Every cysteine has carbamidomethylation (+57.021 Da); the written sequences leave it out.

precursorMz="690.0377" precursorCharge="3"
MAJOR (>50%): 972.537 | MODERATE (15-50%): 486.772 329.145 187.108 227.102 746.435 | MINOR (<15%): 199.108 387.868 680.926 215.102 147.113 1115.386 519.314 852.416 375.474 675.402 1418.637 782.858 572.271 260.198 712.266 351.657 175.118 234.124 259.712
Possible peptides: {"DVNIEQLQGVPEAGVGTLTK": "high"}
Monoisotopic mass: 2067.0848 Da
Error: +3.1 ppm
Bond coverage: 7 of 19
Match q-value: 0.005
Protein match: long-chain-fatty-acid--CoA ligase (TRIADDRAFT_36885, B3RIX4)
Residues: 60-79
Precursor neutral mass: 2067.091 Da
Order taken from the database: D1-V2, I4-V10, P11-E12, G14-V15, G16-T19
Ions assigned: 147.113 is y1; 187.108 is a2; 199.108 is PE-CO internal; 215.102 is b2; 227.102 is PE internal; 329.145 is b3; 486.772 is y10++; 519.314 is y5; 675.402 is y7; 746.435 is y8; 972.537 is y10

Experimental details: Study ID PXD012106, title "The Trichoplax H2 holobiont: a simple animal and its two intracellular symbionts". Sample organism: Trichoplax sp. H2. Recorded for this sample: material: whole animals. The digestion used trypsin. Instrument = Q Exactive; fragmentation = HCD.